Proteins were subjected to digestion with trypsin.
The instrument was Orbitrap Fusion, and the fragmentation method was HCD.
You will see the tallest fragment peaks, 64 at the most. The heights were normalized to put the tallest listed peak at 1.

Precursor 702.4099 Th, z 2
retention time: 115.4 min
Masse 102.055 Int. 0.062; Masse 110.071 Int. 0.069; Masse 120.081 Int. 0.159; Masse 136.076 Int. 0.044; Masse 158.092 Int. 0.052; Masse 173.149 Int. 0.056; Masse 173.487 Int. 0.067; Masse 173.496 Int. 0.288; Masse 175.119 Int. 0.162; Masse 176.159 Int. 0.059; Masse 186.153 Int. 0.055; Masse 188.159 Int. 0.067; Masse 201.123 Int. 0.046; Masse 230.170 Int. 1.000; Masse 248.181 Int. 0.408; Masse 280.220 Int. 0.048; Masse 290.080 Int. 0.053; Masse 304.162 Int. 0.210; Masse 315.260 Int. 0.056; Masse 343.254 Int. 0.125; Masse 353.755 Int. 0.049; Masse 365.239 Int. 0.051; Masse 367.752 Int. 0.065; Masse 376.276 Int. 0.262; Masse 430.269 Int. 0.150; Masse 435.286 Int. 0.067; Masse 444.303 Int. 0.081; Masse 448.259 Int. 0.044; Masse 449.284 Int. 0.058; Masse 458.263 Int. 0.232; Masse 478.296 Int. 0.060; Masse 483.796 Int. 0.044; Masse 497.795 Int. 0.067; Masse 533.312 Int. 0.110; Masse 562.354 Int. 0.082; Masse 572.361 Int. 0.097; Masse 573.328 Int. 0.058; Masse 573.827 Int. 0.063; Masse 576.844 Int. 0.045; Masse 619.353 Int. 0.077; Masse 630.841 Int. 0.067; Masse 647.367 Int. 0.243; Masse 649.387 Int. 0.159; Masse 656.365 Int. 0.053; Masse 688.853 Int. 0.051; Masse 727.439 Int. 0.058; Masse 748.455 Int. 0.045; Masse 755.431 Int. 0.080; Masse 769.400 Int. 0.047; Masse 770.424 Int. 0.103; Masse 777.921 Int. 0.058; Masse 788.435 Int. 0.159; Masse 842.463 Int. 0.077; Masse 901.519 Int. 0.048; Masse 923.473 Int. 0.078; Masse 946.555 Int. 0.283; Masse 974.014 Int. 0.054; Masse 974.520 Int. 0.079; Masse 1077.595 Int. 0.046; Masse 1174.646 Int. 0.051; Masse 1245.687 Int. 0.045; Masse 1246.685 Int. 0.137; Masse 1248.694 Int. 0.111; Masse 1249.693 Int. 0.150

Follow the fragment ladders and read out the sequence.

Precursor (2+) at m/z 702.4099: neutral mass 1402.805 Da.

y ions: C-terminus first, starting mass water plus a proton (19.018):
y1 376.276: +357.258 = K(+229.16)
y2 562.354: +186.078 = W
y3 649.387: +87.033 = S
y4 748.455: +99.068 = V
y6 946.555: +198.100 = possibly P + T (order not shown)
y7 1077.595: +131.040 = M
What is left from the last y ion to MH+: 326.22 = P with the terminal +229.16

For the b series, read from the N-terminus and start from a proton (1.007):
b2 458.263: +457.256 = possibly D + L/I, or E + V, or M + P, or N + N, after taking off the terminal +229.16 (order not shown)
b4 656.365: +198.102 = possibly P + T (order not shown)
b5 755.431: +99.066 = V
b6 842.463: +87.032 = S
Between the last b ion and the whole peptide (MH+ - H2O): 543.34 = possibly K(+229.16) + W (order not shown)

The steps fix [TMT6plex]-PM[gap 198.102]VSWK[TMT6plex], where a mass stands for residues that they leave open.

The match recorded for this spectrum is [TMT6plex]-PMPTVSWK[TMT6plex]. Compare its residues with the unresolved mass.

PT weighs 198.100, for the gap of 198.102.
Calculated mass 1402.805 Da; observed 1402.805 Da.

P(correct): 99%
Peak assignments:
230.170 intact tag
376.276 y1
430.269 a2
458.263 b2
562.354 y2
649.387 y3
656.365 b4
727.439 a5
748.455 y4
755.431 b5
842.463 b6
946.555 y6
1077.595 y7